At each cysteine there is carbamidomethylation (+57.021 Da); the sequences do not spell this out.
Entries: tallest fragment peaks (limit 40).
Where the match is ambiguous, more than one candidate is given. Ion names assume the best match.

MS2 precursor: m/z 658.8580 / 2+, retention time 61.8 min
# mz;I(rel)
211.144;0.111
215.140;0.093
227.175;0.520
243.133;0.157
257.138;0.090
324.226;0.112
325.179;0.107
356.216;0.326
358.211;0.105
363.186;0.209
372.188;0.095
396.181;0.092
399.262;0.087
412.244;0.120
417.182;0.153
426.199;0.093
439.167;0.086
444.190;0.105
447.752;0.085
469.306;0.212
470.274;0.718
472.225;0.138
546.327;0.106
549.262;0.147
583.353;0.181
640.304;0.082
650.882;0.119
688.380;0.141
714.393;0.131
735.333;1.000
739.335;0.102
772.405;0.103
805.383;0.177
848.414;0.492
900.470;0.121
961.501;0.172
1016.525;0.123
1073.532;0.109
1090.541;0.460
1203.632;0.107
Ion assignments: y(3) at 363.186; y(4) at 549.262; y(6) at 735.333; y(7) at 848.414; y(8) at 961.501; y(9) at 1090.541; y(10) at 1203.632; b(2) at 227.175; b(3) at 356.216; b(4) at 469.306; y(9)-NH3 at 1073.532; internal LE-CO at 215.140; internal LE at 243.133
ID: LLELLGEWSEK
Confidence: high
Modified residues: none | Formula: C61H97N13O19 | Monoisotopic mass: 1315.7024 Da | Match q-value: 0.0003 | Observed mass: 1315.701 Da | Order taken from the database: G6-E7, S9-K11
Probably co-isolated: MGLDWMLPPTR/2 at m/z 658.83, with b(4) at 417.182; y(4) at 470.274; y(5) at 583.353; y(6) at 714.393; y(7) at 900.470

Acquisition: The analysed material came from Arabidopsis thaliana. The study asks how the kinetochore protein KNL2 is degraded in Arabidopsis and tests the role of the APC/C ubiquitin ligase. Tagged KNL2 was affinity-purified from Arabidopsis suspension cells, and the co-purified proteins were identified by gel-based LC-MS/MS to find interaction partners, including ubiquitin-pathway proteins. Sample details: extract: IgG bead affinity purification, in-gel tryptic digest. The protein sample was treated with trypsin for digestion. Analysis was carried out on maXis.